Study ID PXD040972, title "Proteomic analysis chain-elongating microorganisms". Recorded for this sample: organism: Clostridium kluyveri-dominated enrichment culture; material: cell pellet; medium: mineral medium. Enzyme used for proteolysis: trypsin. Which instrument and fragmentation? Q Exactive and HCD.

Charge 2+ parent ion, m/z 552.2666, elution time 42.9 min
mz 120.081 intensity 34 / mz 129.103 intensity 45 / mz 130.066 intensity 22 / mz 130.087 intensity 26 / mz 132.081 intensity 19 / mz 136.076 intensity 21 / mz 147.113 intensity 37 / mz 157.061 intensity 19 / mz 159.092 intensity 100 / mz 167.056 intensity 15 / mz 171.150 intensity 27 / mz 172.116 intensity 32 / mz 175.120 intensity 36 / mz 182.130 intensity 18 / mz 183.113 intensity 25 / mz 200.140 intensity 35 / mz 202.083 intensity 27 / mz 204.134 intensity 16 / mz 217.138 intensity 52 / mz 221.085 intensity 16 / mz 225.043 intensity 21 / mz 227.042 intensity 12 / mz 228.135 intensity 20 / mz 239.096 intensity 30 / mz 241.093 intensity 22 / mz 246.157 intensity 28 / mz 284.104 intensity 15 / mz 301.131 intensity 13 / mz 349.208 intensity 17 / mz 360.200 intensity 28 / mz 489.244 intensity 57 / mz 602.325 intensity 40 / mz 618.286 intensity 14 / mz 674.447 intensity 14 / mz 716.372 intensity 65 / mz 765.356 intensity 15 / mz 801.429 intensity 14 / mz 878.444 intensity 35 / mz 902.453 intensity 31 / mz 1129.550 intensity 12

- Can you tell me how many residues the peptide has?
  9 residues.

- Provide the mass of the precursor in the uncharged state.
  Subtract 1.00728 from the m/z and multiply the result by 2: 1102.519 Da.

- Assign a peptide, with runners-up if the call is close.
    SNWNIENAR, probability 0.99

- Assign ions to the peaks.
  Imm-W: 159.092
y6: 716.372
y4: 489.244
y5: 602.325
y1: 175.120
y7: 902.453
y2: 246.157
y3: 360.200
b2: 202.083

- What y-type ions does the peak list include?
  y1, y2, y3, y4, y5, y6 and y7.

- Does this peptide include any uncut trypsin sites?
  No missed sites.

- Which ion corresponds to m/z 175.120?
  m/z 175.120 is identified as y1, representing the last residue (R), charge 1+.

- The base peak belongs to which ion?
  m/z 159.092 is due to Imm-W, that is, the immonium ion of tryptophan.